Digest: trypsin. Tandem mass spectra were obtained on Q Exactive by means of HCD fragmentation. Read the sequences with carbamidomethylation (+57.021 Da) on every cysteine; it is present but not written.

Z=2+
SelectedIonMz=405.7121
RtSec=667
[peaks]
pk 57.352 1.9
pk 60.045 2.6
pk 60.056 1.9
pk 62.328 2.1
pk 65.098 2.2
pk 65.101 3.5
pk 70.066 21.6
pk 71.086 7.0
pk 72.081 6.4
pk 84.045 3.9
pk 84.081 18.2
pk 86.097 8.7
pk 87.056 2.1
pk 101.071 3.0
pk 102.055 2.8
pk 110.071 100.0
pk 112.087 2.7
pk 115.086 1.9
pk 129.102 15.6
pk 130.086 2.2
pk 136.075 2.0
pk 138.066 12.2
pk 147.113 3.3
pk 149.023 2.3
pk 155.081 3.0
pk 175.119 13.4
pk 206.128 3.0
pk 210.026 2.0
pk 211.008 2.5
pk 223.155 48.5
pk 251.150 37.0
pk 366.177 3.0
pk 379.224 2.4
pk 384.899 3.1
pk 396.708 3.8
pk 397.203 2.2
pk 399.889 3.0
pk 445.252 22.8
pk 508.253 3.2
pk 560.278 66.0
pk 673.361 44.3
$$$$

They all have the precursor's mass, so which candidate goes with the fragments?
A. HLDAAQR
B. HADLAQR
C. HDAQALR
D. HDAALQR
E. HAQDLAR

(A)
The counts of b and y ions that match are 7 for A, 3 for B, 2 for C, 3 for D and 2 for E.

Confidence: high, 90%
Assignments:
84.05 imm(Q-NH3)
86.10 imm(L/I)
101.07 imm(Q)
110.07 imm(H)
112.09 imm(R-NH3)
175.12 y1
223.16 a2
251.15 b2
366.18 b3
396.71 precursor-H2O++
397.20 precursor-NH3++
445.25 y4
508.25 b5
560.28 y5
673.36 y6